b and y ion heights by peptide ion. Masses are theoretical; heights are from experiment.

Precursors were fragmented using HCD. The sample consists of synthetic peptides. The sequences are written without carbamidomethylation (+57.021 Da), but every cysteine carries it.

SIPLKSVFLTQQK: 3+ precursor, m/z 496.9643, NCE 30
147.113:6.0 y1
201.123:23.0 b2
252.642:1.0 y4^2+
275.171:6.0 y2
309.184:2.0 y5^2+
403.230:5.0 y3
504.278:37.0 y4
539.816:29.0 y9^2+
596.358:11.0 y10^2+
617.362:22.0 y5
644.885:100.0 y11^2+
764.430:23.0 y6
863.499:11.0 y7
950.531:36.0 y8
1078.625:20.0 y9
1191.710:3.0 y10

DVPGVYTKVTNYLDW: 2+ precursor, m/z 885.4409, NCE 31
205.097:51.0 y1
215.103:14.0 b2
312.155:2.0 b3
320.124:100.0 y2
369.177:14.0 b4
433.208:11.0 y3
468.245:8.0 b5
596.271:2.0 y4
631.309:3.0 b6
710.314:2.0 y5
732.356:2.0 b7
778.393:19.0 y13^2+
811.362:4.0 y6
959.520:7.0 b9
1038.526:6.0 y8
1060.567:3.0 b10
1139.573:12.0 y9
1174.610:5.0 b11
1302.636:19.0 y10
1401.705:3.0 y11
1458.726:6.0 y12
1555.779:5.0 y13

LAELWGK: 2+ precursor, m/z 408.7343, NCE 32
147.113:31.0 y1
185.128:44.0 b2
204.134:68.0 y2
314.171:31.0 b3
390.214:100.0 y3
503.298:41.0 y4
632.340:61.0 y5
703.377:96.0 y6

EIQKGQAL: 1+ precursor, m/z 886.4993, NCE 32
371.193:36.0 b3
499.287:16.0 b4
516.314:100.0 y5
556.309:25.0 b5
644.373:27.0 y6
684.367:47.0 b6
755.405:31.0 b7

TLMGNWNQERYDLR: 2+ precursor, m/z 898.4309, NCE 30
175.119:10.0 y1
215.139:6.0 b2
288.203:100.0 y2
403.230:2.0 y3
566.293:2.0 y4
722.394:3.0 y5
725.845:1.0 y11^2+
791.365:2.0 y12^2+
945.425:1.0 b8
1230.568:2.0 b10
1508.659:44.0 b12
1621.743:2.0 b13

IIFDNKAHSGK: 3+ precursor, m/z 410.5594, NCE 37
147.113:32.0 y1
204.134:40.0 y2
214.616:2.0 y4^2+
227.175:14.0 b2
250.135:3.0 y5^2+
291.166:100.0 y3
314.182:15.0 y6^2+
371.204:18.0 y7^2+
428.225:90.0 y4
428.717:21.0 y8^2+
499.262:87.0 y5
502.251:16.0 y9^2+
627.357:30.0 y6
741.400:31.0 y7
856.427:40.0 y8
1003.496:8.0 y9

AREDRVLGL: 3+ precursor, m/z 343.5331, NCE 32
132.102:23.0 y1
189.123:8.0 y2
228.146:4.0 b2
314.662:100.0 b5^2+
357.188:2.0 b3
364.196:19.0 b6^2+
420.738:13.0 b7^2+
449.249:26.0 b8^2+
472.215:13.0 b4

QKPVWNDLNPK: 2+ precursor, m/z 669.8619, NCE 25
147.113:3.0 y1
244.166:14.0 y2
257.161:4.0 b2
358.208:3.0 y3
471.293:10.0 y4
541.785:28.0 y9^2+
586.320:3.0 y5
605.833:6.0 y10^2+
700.362:7.0 y6
868.431:3.0 b7
886.442:12.0 y7
985.510:3.0 y8
1082.563:100.0 y9
1095.558:2.0 b9

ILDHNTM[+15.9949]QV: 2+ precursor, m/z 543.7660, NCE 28
118.086:17.0 y1
227.175:20.0 b2
246.145:37.0 y2
347.680:11.0 b6^2+
393.180:7.0 y3
421.197:38.0 b7^2+
479.261:10.0 b4
485.227:26.0 b8^2+
593.304:15.0 b5
694.352:48.0 b6
745.330:5.0 y6
841.387:100.0 b7
860.357:17.0 y7
969.446:39.0 b8
973.441:12.0 y8

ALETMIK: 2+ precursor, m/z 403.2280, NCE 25
147.113:7.0 y1
185.128:26.0 b2
260.197:8.0 y2
314.171:1.0 b3
367.709:6.0 y6^2+
391.237:5.0 y3
492.285:22.0 y4
621.328:100.0 y5
734.412:14.0 y6

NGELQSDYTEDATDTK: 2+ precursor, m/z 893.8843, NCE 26
147.113:5.0 y1
172.072:37.0 b2
248.160:14.0 y2
301.114:84.0 b3
363.187:11.0 y3
414.198:34.0 b4
464.235:14.0 y4
535.272:14.0 y5
542.257:16.0 b5
629.289:6.0 b6
650.299:15.0 y6
687.289:8.0 y12^2+
743.831:11.0 y13^2+
744.316:13.0 b7
779.342:15.0 y7
808.352:2.0 y14^2+
836.863:2.0 y15^2+
880.389:34.0 y8
907.379:3.0 b8
1043.453:31.0 y9
1158.480:33.0 y10
1245.512:100.0 y11
1252.496:2.0 b11
1373.570:42.0 y12
1486.654:20.0 y13

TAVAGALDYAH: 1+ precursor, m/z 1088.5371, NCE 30
156.077:100.0 y1
173.092:13.0 b2
227.114:54.0 y2
272.160:22.0 b3
343.198:21.0 b4
390.177:67.0 y3
400.219:20.0 b5
471.256:63.0 b6
505.204:70.0 y4
584.340:16.0 b7
618.288:56.0 y5
689.325:29.0 y6
699.367:63.0 b8
746.347:37.0 y7
817.384:51.0 y8
862.430:17.0 b9
916.452:20.0 y9
933.468:17.0 b10

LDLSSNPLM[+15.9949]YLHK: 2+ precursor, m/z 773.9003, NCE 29
147.113:12.0 y1
229.118:51.0 b2
284.172:30.0 y2
342.202:24.0 b3
397.256:11.0 y3
429.234:14.0 b4
459.249:13.0 y7^2+
516.266:12.0 b5
559.787:10.0 y9^2+
560.319:20.0 y4
603.303:20.0 y10^2+
630.309:10.0 b6
659.845:21.0 y11^2+
700.848:2.0 b12^2+
707.354:16.0 y5
717.358:8.0 y12^2+
727.362:1.0 b7
820.439:7.0 y6
840.446:2.0 b8
917.491:100.0 y7
987.482:2.0 b9
1031.534:27.0 y8
1118.566:32.0 y9
1150.545:2.0 b10
1205.598:33.0 y10
1263.629:2.0 b11
1318.682:7.0 y11
1400.688:2.0 b12
1433.709:2.0 y12

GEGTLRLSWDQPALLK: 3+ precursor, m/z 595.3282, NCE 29
147.113:6.0 y1
187.071:25.0 b2
244.093:5.0 b3
260.197:6.0 y2
271.189:4.0 y5^2+
345.140:2.0 b4
373.281:3.0 y3
444.318:1.0 y4
485.771:1.0 y8^2+
529.287:1.0 y9^2+
541.371:26.0 y5
614.326:3.0 b6
663.880:4.0 y11^2+
669.429:7.0 y6
720.422:13.0 y12^2+
727.410:2.0 b7
770.946:9.0 y13^2+
784.456:11.0 y7
799.457:100.0 y14^2+
814.442:8.0 b8
970.536:3.0 y8
1000.521:2.0 b9
1115.548:3.0 b10
1243.607:2.0 b11